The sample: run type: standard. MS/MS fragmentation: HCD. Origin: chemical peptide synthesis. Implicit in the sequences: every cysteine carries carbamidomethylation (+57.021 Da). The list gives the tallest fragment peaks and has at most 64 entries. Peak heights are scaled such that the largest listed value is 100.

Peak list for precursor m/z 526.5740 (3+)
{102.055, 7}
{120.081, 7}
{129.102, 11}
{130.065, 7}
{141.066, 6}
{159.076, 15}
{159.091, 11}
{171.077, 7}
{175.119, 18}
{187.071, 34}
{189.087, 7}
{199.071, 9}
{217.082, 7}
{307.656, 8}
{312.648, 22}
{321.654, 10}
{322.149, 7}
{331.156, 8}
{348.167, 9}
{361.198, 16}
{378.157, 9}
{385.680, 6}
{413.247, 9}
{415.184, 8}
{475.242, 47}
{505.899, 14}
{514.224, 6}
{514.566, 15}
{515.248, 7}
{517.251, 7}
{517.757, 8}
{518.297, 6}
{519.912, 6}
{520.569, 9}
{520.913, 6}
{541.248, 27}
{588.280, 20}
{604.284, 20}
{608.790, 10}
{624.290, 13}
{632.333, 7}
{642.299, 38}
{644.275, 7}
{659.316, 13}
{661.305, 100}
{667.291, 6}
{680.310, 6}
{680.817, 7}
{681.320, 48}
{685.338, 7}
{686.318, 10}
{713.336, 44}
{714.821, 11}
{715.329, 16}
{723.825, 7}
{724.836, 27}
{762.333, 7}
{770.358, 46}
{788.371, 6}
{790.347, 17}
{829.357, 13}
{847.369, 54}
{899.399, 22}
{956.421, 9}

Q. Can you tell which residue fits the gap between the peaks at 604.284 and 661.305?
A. The interval measures 57.021 and matches glycine (G), residue mass 57.021.

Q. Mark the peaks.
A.
m/z 175.119: y1 +R
m/z 361.198: y2 +W
m/z 475.242: y3 +N
m/z 604.284: y4 +E
m/z 661.305: y5 +G
m/z 331.156: y5^2
m/z 790.347: y6 +E
m/z 847.369: y7 +G
m/z 588.280: y10^2 +RTA
m/z 681.320: y11^2 +W
m/z 724.836: y12^2 +S
m/z 217.082: b2 +ES
m/z 788.371: b7
m/z 644.275: y5-NH3
m/z 829.357: y7-H2O
m/z 415.184: y7-H2O^2
m/z 199.071: b2-H2O
m/z 541.248: b4-H2O
m/z 642.299: b5-H2O
m/z 321.654: b5-H2O^2
m/z 322.149: b5-NH3^2
m/z 713.336: b6-H2O
m/z 770.358: b7-H2O
m/z 385.680: b7-H2O^2
m/z 899.399: b8-H2O
m/z 956.421: b9-H2O
m/z 102.055: a1
m/z 189.087: a2
m/z 520.569: p-H2O^3
m/z 159.076: internal GE-CO
m/z 187.071: internal GE
m/z 159.091: immonium W

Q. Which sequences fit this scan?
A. ESWRTAGEGENWR
Chance of being right: 0.99